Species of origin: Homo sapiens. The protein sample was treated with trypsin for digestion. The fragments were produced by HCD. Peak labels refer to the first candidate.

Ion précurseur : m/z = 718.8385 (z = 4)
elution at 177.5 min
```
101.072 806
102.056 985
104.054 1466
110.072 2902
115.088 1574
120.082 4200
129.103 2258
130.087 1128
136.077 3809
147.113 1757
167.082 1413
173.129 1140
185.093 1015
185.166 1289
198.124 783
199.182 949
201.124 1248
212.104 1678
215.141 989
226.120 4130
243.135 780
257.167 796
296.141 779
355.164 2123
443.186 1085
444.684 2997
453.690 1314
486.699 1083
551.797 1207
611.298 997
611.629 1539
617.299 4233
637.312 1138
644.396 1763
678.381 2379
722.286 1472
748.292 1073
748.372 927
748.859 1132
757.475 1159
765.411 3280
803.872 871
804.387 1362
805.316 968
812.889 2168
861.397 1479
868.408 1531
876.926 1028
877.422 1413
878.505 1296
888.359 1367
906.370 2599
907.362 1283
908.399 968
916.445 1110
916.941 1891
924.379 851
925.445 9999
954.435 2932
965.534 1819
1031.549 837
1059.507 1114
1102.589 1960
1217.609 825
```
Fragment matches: 101.072 [imm. Q], 102.056 [imm. E], 104.054 [imm. M], 110.072 [imm. H], 120.082 [imm. F], 129.103 [y1-H2O], 130.087 [y1-NH3], 136.077 [imm. Y], 147.113 [y1], 167.082 [int(SP-H2O)], 173.129 [int(TV-CO)], 185.093 [int(SP)], 198.124 [int(PQ-CO)], 201.124 [int(TV)], 212.104 [b2], 226.120 [int(PQ)], 355.164 [int(PQE)], 551.797 [y9++], 617.299 [y15+++], 678.381 [y5], 722.286 [b6], 748.372 [y12++], 765.411 [y6], 805.316 [b7-H2O], 812.889 [y13++], 868.408 [y14-NH3++], 876.926 [y14++], 877.422 [y14++ isotope], 878.505 [y7], 906.370 [b8-H2O], 907.362 [b8-NH3], 916.445 [y15-H2O++], 916.941 [y15-NH3++], 924.379 [b8], 925.445 [y15++], 965.534 [y8], 1102.589 [y9], 1217.609 [y10]
Rank 1: NPMTN(deam)YTTVPQEFMDHSISPFMRK
Estimated probability: 90%
Also possible: N(deam)PMTNYTTVPQEFMDHSISPFMRK 10%
The peaks do not settle the modification site.
Modifications: deamidation on N5 | Elemental formula: C126H190N32O39S3 | Theoretical neutral mass: 2871.3030 Da | Precursor error: +7.6 ppm | Share of listed intensity explained: 70% | Bond coverage: 14 of 23 | Protein's organism: Homo sapiens | Measured neutral mass: 2871.325 Da | Residues the ladder does not order: N1-P2, M3-Y6, F13-M14, P20-R23